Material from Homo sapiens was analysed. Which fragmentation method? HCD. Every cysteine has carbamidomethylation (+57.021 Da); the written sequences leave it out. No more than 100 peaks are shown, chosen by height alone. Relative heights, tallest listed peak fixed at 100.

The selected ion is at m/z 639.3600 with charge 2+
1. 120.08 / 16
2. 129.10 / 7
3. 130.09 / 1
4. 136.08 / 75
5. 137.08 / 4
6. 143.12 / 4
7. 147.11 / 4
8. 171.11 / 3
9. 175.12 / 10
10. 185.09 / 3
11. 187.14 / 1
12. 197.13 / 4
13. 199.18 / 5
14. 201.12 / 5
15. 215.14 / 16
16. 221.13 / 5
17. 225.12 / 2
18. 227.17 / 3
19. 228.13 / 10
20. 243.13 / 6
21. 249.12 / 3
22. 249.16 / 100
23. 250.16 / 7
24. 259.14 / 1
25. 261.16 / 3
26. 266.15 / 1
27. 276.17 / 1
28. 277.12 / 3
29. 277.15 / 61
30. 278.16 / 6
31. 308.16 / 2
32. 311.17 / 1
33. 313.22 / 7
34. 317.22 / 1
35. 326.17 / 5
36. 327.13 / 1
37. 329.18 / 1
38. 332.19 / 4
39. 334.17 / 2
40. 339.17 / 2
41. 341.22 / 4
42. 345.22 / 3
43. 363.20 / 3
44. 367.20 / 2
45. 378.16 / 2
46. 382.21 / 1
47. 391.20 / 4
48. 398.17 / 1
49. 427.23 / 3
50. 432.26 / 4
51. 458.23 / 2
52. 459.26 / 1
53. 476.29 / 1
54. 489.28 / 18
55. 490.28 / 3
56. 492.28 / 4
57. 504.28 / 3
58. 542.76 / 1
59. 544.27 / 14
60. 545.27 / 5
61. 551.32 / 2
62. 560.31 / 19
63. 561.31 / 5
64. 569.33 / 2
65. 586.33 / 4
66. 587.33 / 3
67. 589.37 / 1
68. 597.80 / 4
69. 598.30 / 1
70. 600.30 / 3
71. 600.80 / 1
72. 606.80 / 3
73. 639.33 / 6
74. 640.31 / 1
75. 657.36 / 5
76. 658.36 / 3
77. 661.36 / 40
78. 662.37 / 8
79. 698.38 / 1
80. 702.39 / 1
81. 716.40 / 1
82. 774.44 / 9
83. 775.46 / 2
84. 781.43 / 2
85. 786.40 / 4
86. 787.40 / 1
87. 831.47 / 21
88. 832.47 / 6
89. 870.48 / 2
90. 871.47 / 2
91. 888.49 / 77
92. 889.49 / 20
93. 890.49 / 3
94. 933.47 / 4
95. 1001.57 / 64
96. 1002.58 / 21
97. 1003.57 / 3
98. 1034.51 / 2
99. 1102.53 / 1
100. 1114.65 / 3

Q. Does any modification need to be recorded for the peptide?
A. The answer is no.

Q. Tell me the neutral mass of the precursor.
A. 1276.705 Da, where the mass equals 2 times (m/z − 1.00728).

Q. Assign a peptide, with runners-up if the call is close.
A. YLLGGLTAGGVTR
Chance of being right: 0.90
Could also be: nothing close

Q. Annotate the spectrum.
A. imm(Y) 136.08 | imm(Y) isotope 137.08 | internal LG-CO 143.12 | internal LG 171.11 | y1 175.12 | internal LT-CO 187.14 | internal LT-H2O 197.13 | internal LL-CO 199.18 | internal VT 201.12 | internal LT 215.14 | internal LL 227.17 | internal LGG 228.13 | a2 249.16 | a2 isotope 250.16 | y2 276.17 | b2 277.15 | b2 isotope 278.16 | internal GGLT 329.18 | internal LLGG 341.22 | y4 432.26 | a5 476.29 | y5 489.28 | y5 isotope 490.28 | y11-H2O 2+ 492.28 | b5 504.28 | y6 560.31 | y7 661.36 | y7 isotope 662.37 | y8 774.44 | y9 831.47 | y9 isotope 832.47 | y10-H2O 870.48 | y10 888.49 | y10 isotope 889.49 | y10 2nd isotope 890.49 | y11 1001.57 | y11 isotope 1002.58 | y11 2nd isotope 1003.57 | y12 1114.65

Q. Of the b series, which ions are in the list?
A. b2 and b5.

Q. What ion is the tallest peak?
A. The ion observed at m/z 249.16 is a2. It represents the first 2 residues (YL), charge 1+, minus CO.

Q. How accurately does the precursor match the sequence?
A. A theoretical m/z of 639.3642 puts the error at -6.6 ppm.

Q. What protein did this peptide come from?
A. Multiple epidermal growth factor-like domains protein 8 (MEGF8, Q7Z7M0), residues 1582 to 1594.